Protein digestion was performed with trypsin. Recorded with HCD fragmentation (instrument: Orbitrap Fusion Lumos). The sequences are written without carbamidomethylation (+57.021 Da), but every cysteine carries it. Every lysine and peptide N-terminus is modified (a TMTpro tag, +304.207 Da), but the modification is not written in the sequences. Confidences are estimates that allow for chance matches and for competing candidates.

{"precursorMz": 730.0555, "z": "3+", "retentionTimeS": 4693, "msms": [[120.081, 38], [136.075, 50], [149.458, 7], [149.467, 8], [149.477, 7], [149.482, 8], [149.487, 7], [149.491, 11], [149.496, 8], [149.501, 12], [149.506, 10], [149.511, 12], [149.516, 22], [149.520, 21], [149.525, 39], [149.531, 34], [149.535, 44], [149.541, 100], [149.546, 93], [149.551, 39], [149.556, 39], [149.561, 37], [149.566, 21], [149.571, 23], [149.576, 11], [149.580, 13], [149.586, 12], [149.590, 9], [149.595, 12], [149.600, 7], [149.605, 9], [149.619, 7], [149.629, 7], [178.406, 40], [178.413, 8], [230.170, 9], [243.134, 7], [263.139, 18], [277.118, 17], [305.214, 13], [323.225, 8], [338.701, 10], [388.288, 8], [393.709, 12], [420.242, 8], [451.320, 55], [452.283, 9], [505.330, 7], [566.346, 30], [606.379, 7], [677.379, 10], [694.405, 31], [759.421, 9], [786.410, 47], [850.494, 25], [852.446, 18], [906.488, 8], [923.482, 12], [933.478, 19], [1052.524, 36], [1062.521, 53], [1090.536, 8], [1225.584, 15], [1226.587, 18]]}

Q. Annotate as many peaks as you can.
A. 120.08 = immonium F; 136.08 = immonium Y; 305.21 = intact tag; 338.70 = y3-H2O++; 451.32 = y1+; 452.28 = b1+; 566.35 = y2+; 677.38 = y3-NH3+; 694.41 = y3+; 786.41 = b4+; 850.49 = y5+; 933.48 = b5+; 1062.52 = b6+; 1225.58 = b7+; 1226.59 = b7+ iso1

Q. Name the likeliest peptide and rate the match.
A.
#1 FNYGFEYLGVQDK [confident, 99%]